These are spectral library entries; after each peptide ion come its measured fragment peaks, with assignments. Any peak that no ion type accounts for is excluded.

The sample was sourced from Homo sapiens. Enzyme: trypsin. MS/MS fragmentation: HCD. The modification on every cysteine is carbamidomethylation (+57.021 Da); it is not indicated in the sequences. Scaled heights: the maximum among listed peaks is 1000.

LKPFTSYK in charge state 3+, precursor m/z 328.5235
120.081 165 <imm(F)>
129.102 1000 <y1-H2O>
130.086 290 <y1-NH3>
136.076 357 <imm(Y)>
147.113 578 <y1>
189.087 41 <internal TS>
199.107 62 <y3 2+>
217.134 244 <internal PF-CO>
223.108 310 <internal SY-CO>
226.154 66 <internal KP>
242.186 62 <b2>
245.129 146 <internal PF>
251.102 61 <internal SY>
292.164 45 <y2-H2O>
310.176 470 <y2>
322.518 55 <prec-H2O 3+>
346.176 83 <internal PFT>
362.688 73 <y6-H2O 2+>
371.691 252 <y6 2+>
373.221 60 <internal KPF>
397.209 544 <y3>
426.734 106 <y7-H2O 2+>
427.228 142 <y7-NH3 2+>
433.210 50 <internal PFTS>
435.740 332 <y7 2+>
480.248 57 <y4-H2O>
498.256 289 <y4>
627.314 84 <y5-H2O>
645.322 169 <y5>
724.364 132 <y6-H2O>
742.378 480 <y6>
Assignment confidence: 0.99

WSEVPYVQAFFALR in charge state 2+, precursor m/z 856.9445
159.092 131 <imm(W)>
175.119 25 <y1>
217.082 26 <internal SE>
233.128 50 <internal PY-CO>
246.123 17 <a2>
256.109 76 <b2-H2O>
261.124 53 <internal PY>
274.119 65 <b2>
298.138 15 <internal SEV-H2O>
316.152 45 <internal SEV>
359.240 15 <y3>
360.191 34 <internal VPY>
385.151 307 <b3-H2O>
403.161 193 <b3>
474.236 61 <a4>
488.251 14 <internal PYVQ>
502.230 55 <b4>
506.309 22 <y4>
606.334 73 <y10 2+>
653.378 34 <y5>
724.417 48 <y6>
852.473 133 <y7>
951.541 87 <y8>
1114.603 57 <y9>
1194.635 18 <y10-NH3>
1211.658 1000 <y10>
1310.721 52 <y11>
1439.777 27 <y12>
1526.794 22 <y13>
Assignment confidence: 0.99

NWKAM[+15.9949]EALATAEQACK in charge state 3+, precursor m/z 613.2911
101.071 135 <imm(Q)>
102.055 214 <imm(E)>
129.102 1000 <y1-H2O>
130.087 217 <y1-NH3>
147.113 226 <y1>
159.092 106 <imm(W)>
273.135 137 <a2>
307.143 191 <y2>
329.144 45 <internal AEQ>
348.123 50 <internal AM[+15.9949]E>
378.181 158 <y3>
488.229 46 <y4-H2O>
489.214 91 <y4-NH3>
506.243 96 <y4>
617.271 49 <y5-H2O>
635.280 176 <y5>
706.322 125 <y6>
807.361 180 <y7>
847.376 114 <b7>
878.399 138 <y8>
Assignment confidence: 0.99

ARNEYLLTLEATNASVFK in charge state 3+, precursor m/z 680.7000
102.056 50 <imm(E)>
120.081 1000 <imm(F)>
129.102 556 <y1-H2O>
130.087 142 <y1-NH3>
136.076 437 <imm(Y)>
147.113 153 <y1>
159.113 40 <internal SV-CO>
187.109 49 <internal SV>
187.145 191 <internal LT-CO>
197.129 115 <y3 2+>
215.140 145 <internal LT>
216.098 34 <internal TN>
219.149 503 <internal VF-CO>
243.135 45 <internal LE>
247.145 181 <internal VF>
294.181 118 <y2>
393.252 52 <y3>
471.227 79 <b4>
480.285 35 <y4>
551.321 46 <y5>
634.292 164 <b5>
665.361 41 <y6>
719.386 131 <a6>
747.380 331 <b6>
837.446 231 <y8>
860.462 140 <b7>
943.508 222 <b8-H2O>
948.494 49 <y9-H2O>
961.517 167 <b8>
966.484 141 <y9>
Assignment confidence: 0.99